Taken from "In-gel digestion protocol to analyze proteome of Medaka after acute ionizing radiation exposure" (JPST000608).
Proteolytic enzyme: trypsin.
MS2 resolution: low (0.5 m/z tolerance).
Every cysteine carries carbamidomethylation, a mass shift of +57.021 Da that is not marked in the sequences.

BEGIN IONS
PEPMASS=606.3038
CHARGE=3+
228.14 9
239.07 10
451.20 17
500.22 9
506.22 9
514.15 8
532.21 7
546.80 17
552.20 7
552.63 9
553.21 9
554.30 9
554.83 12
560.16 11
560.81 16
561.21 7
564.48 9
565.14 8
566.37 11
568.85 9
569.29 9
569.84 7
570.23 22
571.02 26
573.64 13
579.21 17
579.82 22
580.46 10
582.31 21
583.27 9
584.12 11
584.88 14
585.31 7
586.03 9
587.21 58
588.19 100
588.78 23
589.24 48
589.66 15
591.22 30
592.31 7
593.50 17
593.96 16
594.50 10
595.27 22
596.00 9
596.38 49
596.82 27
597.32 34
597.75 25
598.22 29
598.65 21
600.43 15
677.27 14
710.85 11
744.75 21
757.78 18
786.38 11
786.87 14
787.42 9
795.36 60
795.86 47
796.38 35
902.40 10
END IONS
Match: VKTDSQASVPDKQEER
Certainty: 90%
Chemical formula: C74H125N23O30; Matched intensity: 11%; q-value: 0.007; Order taken from the database: V1-K2, D4-Q6, A7-R16
Identified fragments: 795.36 y14++ | 579.82 y10++ | 744.75 y13++ | 600.43 p-H2O+++ | 786.38 y6-H2O or y14-H2O++ | 228.14 b2